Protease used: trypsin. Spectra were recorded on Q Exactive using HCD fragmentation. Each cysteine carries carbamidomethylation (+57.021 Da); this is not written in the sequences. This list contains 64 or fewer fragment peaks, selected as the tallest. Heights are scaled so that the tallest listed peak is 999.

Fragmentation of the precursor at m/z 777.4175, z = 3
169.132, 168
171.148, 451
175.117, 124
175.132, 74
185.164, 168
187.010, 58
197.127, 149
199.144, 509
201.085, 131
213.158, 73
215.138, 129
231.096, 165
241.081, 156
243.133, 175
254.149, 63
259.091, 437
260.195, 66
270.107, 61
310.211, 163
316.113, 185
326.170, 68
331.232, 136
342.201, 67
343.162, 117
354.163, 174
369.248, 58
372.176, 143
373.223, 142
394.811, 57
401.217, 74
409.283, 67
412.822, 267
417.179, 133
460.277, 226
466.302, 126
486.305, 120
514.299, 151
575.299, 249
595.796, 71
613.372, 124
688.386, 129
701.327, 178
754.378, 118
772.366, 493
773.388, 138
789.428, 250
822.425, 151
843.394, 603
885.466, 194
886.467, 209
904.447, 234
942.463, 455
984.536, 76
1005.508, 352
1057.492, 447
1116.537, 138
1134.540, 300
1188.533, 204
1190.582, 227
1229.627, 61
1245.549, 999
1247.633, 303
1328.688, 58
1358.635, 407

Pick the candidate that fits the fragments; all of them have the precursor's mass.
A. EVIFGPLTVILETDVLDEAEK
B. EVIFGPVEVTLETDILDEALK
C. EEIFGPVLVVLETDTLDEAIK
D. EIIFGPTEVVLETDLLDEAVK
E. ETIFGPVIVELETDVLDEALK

Answer: C

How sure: 99%
Ion assignments:
260.195: y2
331.232: y3
460.277: y4
575.299: y5
688.386: y6
789.428: y7
904.447: y8
1005.508: y9
1134.540: y10
1247.633: y11
259.091: b2
372.176: b3
885.466: b8
984.536: b9
1116.537: y10-H2O
1229.627: y11-H2O
1328.688: y12-H2O
241.081: b2-H2O
354.163: b3-H2O
754.378: b7-H2O
231.096: a2
254.149: GPV internal
310.211: PVL internal
316.113: DEA internal
342.201: VLE internal
401.217: FGPV internal
886.467: b8 isotope